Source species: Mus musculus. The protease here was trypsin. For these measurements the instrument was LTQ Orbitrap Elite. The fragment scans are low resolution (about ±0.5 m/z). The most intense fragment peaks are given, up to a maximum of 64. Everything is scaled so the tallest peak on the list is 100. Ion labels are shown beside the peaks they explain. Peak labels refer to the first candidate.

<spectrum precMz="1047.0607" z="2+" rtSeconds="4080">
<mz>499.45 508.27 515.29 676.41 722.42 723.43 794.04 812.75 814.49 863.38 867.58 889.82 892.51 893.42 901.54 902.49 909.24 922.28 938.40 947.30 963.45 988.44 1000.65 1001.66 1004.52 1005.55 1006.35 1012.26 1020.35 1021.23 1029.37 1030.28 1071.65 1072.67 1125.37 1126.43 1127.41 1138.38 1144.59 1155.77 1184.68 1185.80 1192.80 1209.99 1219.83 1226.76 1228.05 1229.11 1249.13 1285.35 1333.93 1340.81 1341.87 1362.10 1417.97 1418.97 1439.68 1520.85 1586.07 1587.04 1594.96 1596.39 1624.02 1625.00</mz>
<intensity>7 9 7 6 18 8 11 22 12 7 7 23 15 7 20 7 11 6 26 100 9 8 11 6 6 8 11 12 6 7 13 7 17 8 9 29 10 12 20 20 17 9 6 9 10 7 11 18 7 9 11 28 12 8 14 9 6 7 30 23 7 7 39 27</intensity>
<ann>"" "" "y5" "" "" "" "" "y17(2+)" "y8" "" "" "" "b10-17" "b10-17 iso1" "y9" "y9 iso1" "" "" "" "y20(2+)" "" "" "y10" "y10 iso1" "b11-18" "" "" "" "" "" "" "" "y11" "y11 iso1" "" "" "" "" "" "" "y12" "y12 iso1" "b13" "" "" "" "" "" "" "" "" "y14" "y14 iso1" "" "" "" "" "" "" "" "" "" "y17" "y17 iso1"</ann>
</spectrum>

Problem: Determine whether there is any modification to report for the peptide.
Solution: No, there is none to report.

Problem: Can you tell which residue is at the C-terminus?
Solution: Lysine, written K.

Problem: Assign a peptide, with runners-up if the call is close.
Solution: EAPATPSVGVIAVSGEISPSPK (0.99)

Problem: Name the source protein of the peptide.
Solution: Nascent polypeptide-associated complex subunit alpha, muscle-specific form (Naca, P70670), residues 1189 to 1210.